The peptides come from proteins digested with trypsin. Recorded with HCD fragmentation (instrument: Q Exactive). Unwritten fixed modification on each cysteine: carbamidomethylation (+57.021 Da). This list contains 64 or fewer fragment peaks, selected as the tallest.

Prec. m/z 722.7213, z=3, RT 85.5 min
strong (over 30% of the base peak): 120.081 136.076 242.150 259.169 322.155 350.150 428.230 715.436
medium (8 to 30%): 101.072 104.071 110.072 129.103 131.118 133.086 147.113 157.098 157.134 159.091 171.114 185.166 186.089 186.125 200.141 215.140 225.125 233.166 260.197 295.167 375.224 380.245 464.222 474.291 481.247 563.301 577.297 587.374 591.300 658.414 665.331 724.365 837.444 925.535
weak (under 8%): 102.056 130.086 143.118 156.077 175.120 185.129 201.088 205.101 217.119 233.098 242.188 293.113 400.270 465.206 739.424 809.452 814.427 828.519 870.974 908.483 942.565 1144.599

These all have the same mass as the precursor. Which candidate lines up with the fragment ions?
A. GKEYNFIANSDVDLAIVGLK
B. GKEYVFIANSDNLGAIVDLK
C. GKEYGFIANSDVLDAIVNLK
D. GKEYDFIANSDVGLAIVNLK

B: GKEYVFIANSDNLGAIVDLK.

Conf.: 99%
Ions assigned: imm E 102.056, imm F 120.081, y1-H2O 129.103, y1-NH3 130.086, imm Y 136.076, y1 147.113, b2 186.125, internal LGA 242.150, y2-H2O 242.188, y2 260.197, y3 375.224, y4 474.291, b5 577.297, y5 587.374, y6 658.414, y7 715.436, b6 724.365, a7 809.452, y8 828.519, b7 837.444, b8 908.483, y9-NH3 925.535, y9 942.565